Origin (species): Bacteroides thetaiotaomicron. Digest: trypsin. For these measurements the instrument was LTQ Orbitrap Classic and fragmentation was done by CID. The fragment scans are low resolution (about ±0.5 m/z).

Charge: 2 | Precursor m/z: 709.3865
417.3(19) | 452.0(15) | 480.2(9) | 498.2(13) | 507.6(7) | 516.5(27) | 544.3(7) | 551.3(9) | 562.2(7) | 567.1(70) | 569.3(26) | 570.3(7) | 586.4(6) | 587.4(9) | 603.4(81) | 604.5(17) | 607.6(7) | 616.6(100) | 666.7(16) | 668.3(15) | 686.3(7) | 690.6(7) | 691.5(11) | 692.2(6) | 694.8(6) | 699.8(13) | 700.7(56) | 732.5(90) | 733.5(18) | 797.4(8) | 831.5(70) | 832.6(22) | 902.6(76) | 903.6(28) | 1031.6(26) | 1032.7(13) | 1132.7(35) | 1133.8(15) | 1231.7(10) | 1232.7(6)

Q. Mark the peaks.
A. y3 +NKR = 417.3, y5 +SV = 603.4, y6 +E = 732.5, y7 +V = 831.5, y8 +A = 902.6, y8++ = 452.0, y9 +E = 1031.6, y10 +T = 1132.7, y10++ = 567.1, y11 +V = 1231.7, y11++ = 616.6, b6 = 587.4, b7 +V = 686.3, y5-NH3 = 586.4, y9-H2O++ = 507.6, y11-H2O++ = 607.6, b6-H2O = 569.3, precursor-H2O++ = 700.7, b6-H2O isotope = 570.3, y5 isotope = 604.5, y6 isotope = 733.5, y7 isotope = 832.6, y8 isotope = 903.6, y9 isotope = 1032.7, y10 isotope = 1133.8, y11 isotope = 1232.7

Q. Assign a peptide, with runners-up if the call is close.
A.
#1 SVVTEAVESVNKR - almost certain, 99%

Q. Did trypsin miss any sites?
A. The number of missed sites is 1: after K12.

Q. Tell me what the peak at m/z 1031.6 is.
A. m/z 1031.6, ion y9, the last 9 residues (EAVESVNKR), charge 1+.